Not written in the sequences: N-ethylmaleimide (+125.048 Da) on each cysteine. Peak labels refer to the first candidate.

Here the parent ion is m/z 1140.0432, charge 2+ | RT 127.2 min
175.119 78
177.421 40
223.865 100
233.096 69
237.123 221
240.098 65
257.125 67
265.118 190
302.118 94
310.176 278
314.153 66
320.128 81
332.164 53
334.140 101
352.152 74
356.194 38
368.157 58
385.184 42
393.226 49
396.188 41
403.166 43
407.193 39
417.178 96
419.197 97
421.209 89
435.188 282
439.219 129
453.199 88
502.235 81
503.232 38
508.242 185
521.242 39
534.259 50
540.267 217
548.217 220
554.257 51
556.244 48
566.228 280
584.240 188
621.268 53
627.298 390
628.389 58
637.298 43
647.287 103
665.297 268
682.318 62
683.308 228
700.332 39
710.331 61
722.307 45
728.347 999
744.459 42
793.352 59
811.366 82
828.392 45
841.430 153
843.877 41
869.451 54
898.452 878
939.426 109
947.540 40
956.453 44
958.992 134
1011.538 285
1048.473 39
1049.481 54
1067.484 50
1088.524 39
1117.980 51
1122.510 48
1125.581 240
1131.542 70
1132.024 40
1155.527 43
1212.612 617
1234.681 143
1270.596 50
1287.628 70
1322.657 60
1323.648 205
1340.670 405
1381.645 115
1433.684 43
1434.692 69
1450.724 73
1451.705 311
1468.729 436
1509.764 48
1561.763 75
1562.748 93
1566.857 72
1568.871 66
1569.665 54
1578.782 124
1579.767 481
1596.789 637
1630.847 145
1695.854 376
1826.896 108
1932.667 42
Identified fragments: 310.176 y2+, 439.219 y3+, 540.267 y4+, 627.298 y5+, 728.347 y6+, 841.430 y7+, 898.452 y8+, 1011.538 y9+, 1125.581 y10+, 1212.612 y11+, 1340.670 y12+, 1468.729 y13+, 1596.789 y14+, 1695.854 y15+, 1826.896 y16+, 265.118 b2+, 352.152 b3+, 453.199 b4+, 584.240 b5+, 683.308 b6+, 811.366 b7+, 939.426 b8+, 1067.484 b9+, 1381.645 b12+, 421.209 y3-H2O+, 710.331 y6-H2O+, 1322.657 y12-H2O+, 1323.648 y12-NH3+, 1450.724 y13-H2O+, 1451.705 y13-NH3+, 1578.782 y14-H2O+, 1579.767 y14-NH3+, 334.140 b3-H2O+, 435.188 b4-H2O+, 566.228 b5-H2O+, 665.297 b6-H2O+, 793.352 b7-H2O+, 1049.481 b9-H2O+, 237.123 a2+, 556.244 a5+, 1131.542 p-NH3++, 233.096 int. TM, 257.125 int. QQ, 302.118 int. STM-H2O, 314.153 int. TMV-H2O, 320.128 int. STM, 332.164 int. TMV, 356.194 int. VQQ, 385.184 int. QQQ, 419.197 int. STMV
Peptide matches:
1. TYSTMVQQQSNLGITSTEYK	very high
Modified residues: none; Elemental formula: C97H155N25O36S; Calculated mass: 2278.0787 Da; Precursor error: -3.0 ppm; Intensity explained: 76%; Cleavages seen: 17 of 19; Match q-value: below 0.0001; Source protein: Aspartyl-tRNA synthetase, mitochondrial, isoform D (AspRS-m, M9PDL2); Taxon: Drosophila melanogaster; Neutral mass: 2278.072 Da

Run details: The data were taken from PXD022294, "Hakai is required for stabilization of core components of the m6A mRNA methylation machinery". The sample was taken from Drosophila melanogaster. Recorded for this sample: strain: S2R+; material: cells; genotype: control knockdown (lacZ dsRNA). Proteins were subjected to digestion with trypsin. Setup: Q Exactive Plus, HCD.